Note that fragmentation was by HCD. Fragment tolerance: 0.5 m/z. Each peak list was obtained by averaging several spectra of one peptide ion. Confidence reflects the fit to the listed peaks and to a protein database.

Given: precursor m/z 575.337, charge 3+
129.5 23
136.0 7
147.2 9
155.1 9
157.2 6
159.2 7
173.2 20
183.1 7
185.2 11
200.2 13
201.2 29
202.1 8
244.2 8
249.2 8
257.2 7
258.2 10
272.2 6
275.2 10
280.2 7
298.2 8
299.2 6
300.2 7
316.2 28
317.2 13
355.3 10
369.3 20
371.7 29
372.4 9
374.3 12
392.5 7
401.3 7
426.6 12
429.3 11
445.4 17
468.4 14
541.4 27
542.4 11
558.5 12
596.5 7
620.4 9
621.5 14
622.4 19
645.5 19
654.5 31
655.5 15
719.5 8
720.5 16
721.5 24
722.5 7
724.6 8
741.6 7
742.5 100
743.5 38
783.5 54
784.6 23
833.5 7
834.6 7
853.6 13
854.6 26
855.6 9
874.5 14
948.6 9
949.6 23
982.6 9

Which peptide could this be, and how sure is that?
- KLIADIEAQPSIAVQK (prob. 0.99)

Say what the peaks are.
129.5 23 n/a
136.0 7 n/a
147.2 9 y1
155.1 9 n/a
157.2 6 n/a
159.2 7 n/a
173.2 20 n/a
183.1 7 n/a
185.2 11 n/a
200.2 13 n/a
201.2 29 n/a
202.1 8 n/a
244.2 8 n/a
249.2 8 n/a
257.2 7 y2-H2O
258.2 10 y2-NH3
272.2 6 n/a
275.2 10 y2
280.2 7 n/a
298.2 8 n/a
299.2 6 n/a
300.2 7 n/a
316.2 28 n/a
317.2 13 n/a
355.3 10 b3
369.3 20 n/a
371.7 29 n/a
372.4 9 n/a
374.3 12 y3
392.5 7 b7^2
401.3 7 n/a
426.6 12 n/a
429.3 11 n/a
445.4 17 y4
468.4 14 n/a
541.4 27 b5
542.4 11 b5 M+1
558.5 12 y5
596.5 7 n/a
620.4 9 n/a
621.5 14 n/a
622.4 19 n/a
645.5 19 y6
654.5 31 b6
655.5 15 b6 M+1
719.5 8 n/a
720.5 16 n/a
721.5 24 n/a
722.5 7 n/a
724.6 8 y7-H2O
741.6 7 n/a
742.5 100 y7
743.5 38 y7 M+1
783.5 54 b7
784.6 23 b7 M+1
833.5 7 n/a
834.6 7 n/a
853.6 13 y8-NH3
854.6 26 b8
855.6 9 b8 M+1
874.5 14 n/a
948.6 9 n/a
949.6 23 n/a
982.6 9 b9

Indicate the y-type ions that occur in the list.
y1, y2, y3, y4, y5, y6 and y7.

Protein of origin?
Farnesyl pyrophosphate synthase (FPS, P49353), residues 321 to 336.